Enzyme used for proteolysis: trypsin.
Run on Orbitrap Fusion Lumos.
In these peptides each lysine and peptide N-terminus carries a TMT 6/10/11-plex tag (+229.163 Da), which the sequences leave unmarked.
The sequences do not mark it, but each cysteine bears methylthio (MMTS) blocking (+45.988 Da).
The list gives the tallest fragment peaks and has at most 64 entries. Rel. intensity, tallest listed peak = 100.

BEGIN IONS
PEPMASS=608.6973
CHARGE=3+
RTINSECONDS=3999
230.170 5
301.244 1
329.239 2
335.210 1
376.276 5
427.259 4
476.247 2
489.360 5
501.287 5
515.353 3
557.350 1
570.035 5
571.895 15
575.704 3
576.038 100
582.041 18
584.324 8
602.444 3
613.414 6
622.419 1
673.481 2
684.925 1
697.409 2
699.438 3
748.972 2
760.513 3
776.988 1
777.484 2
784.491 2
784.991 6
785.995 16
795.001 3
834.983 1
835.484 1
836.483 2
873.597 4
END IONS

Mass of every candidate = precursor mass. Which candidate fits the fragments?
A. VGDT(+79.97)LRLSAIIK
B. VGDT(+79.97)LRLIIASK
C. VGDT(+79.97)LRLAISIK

A = VGDT(+79.97)LRLSAIIK.

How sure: 99%
Assigned peaks:
| m/z | ion |
|---|---|
| 376.276 | y1 |
| 489.360 | y2 |
| 602.444 | y3 |
| 673.481 | y4 |
| 760.513 | y5 |
| 873.597 | y6 |
| 515.353 | y7(2+) |
| 571.895 | y8(2+) |
| 329.239 | b1 |
| 501.287 | b3 |
| 476.247 | b6(2+) |
| 613.414 | y9-98(2+) |
| 699.438 | y11-98(2+) |
| 584.324 | b4-98 |
| 697.409 | b5-98 |
| 427.259 | b6-98(2+) |
| 301.244 | a1 |
| 576.038 | precursor-98(3+) |
| 230.170 | cleaved tag |